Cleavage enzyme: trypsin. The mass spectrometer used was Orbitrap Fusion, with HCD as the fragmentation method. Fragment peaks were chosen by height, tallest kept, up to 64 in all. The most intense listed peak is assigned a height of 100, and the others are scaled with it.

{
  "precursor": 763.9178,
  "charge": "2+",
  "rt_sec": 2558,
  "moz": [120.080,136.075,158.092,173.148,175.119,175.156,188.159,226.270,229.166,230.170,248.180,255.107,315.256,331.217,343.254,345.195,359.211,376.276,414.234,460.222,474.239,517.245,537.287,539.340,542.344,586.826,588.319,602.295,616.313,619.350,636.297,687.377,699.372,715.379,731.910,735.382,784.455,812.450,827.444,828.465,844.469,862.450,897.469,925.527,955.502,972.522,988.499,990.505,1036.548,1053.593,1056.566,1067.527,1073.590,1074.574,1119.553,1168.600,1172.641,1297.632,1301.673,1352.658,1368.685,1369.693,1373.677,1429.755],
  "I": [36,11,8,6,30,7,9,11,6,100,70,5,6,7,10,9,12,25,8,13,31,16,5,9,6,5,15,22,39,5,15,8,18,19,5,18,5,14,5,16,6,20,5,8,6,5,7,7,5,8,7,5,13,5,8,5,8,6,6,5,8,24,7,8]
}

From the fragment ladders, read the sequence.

Precursor: m/z 763.9178; charge: 2+; neutral mass: 1525.821 Da.

For the y series, read from the C-terminus and start from water plus a proton (19.018):
y1 376.276: +357.258 = K(+229.16)
y2 539.340: +163.064 = Y
y3 699.372: +160.032 = C(+57.02)
y4 812.450: +113.078 = L/I
y5 925.527: +113.077 = L/I
y6 1053.593: +128.066 = Q
Difference between MH+ and the last y ion: 473.24 = a mass that would fit D + E, or M(+15.99) + P, after taking off the terminal +229.16

b series, N-terminal residue first, counted from a proton (1.007):
b1 359.211: +358.204 = E with the terminal +229.16
b2 474.239: +115.028 = D
b3 602.295: +128.056 = Q
b4 715.379: +113.084 = L/I
b5 828.465: +113.086 = L/I
b6 988.499: +160.034 = C(+57.02)
Going from the last b ion to the whole peptide (MH+ minus water): 520.32 = a mass that would fit K(+229.16) + Y

Answer: the peptide is [+229.1629]-EDQLLC[+57.0215]YK[+229.1629], with calculated mass 1525.822 Da. The masses do not tell L from I, so that choice is not read from the ladders.

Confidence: high
Fragment matches: 136.075 is Imm-Y | 230.170 is intact tag | 331.217 is a1 | 359.211 is b1 | 376.276 is y1 | 474.239 is b2 | 539.340 is y2 | 602.295 is b3 | 699.372 is y3 | 715.379 is b4 | 812.450 is y4 | 828.465 is b5 | 925.527 is y5 | 988.499 is b6 | 1053.593 is y6